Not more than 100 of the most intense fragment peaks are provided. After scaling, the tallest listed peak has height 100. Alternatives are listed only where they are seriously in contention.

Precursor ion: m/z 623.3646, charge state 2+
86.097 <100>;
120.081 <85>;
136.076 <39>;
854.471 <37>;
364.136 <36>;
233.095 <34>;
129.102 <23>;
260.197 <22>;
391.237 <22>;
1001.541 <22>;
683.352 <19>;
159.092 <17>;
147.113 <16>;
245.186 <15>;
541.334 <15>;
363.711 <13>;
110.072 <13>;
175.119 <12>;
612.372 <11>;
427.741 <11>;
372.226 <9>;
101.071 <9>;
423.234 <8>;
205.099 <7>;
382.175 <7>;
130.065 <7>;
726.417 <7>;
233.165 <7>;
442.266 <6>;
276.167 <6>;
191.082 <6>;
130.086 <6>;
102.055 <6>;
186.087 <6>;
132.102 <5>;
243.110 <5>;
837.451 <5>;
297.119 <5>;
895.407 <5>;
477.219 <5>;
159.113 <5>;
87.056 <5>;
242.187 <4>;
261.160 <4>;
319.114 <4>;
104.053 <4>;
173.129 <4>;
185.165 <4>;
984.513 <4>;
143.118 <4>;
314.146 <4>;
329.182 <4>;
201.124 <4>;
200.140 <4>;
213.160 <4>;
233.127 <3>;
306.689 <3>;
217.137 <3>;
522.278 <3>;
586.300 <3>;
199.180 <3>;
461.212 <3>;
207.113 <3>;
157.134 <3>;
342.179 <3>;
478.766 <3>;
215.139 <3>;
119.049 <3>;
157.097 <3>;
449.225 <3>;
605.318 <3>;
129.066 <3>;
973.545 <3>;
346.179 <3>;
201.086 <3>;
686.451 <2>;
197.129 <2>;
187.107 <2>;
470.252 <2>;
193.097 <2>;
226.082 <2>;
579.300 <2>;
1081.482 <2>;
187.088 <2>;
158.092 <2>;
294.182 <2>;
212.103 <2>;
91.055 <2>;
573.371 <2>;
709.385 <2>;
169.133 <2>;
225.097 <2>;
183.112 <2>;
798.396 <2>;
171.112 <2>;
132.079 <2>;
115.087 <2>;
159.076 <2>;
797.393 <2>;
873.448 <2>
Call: KAEIVANQFII
Probability: 99%
Could also be: none in contention
Modified residues: none | Molecular formula: C58H96N14O16 | Precursor error: +1.4 ppm | Matched intensity: 48% | Bond coverage: 9 of 10 | Precursor neutral mass: 1244.715 Da
Peak annotations: imm L/I 86.097; imm N 87.056; imm Q 101.071; imm E 102.055; imm F 120.081; y1+ 132.102; int VA-CO 143.118; int AN-CO 158.092; int VA 171.112; b2-NH3+ 183.112; int IV-CO 185.165; int AN 186.087; b2+ 200.140; int AE 201.086; int IV 213.160; int FI-CO 233.165; int NQ 243.110; y2+ 245.186; int FI 261.160; b6++ 306.689; int ANQ 314.146; b3+ 329.182; b7++ 363.711; b8++ 427.741; b4+ 442.266; int ANQF 461.212; b5+ 541.334; b6+ 612.372; b7-NH3+ 709.385; b7+ 726.417; b8-NH3+ 837.451; b8+ 854.471; a9+ 973.545; b9-NH3+ 984.513; b9+ 1001.541

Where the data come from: The sample was sourced from Maribacter sp. MAR_2009_72. Sample details: strain: MAR_2009_72 (DSM 29384); material: cells; medium: HaHa_100V with 0.3 g/L casamino acids; treatment: galactose; dose: 2 g/L; time: harvest at OD600 0.25. The digesting enzyme was trypsin. Instrument: Q Exactive HF; fragmentation: HCD.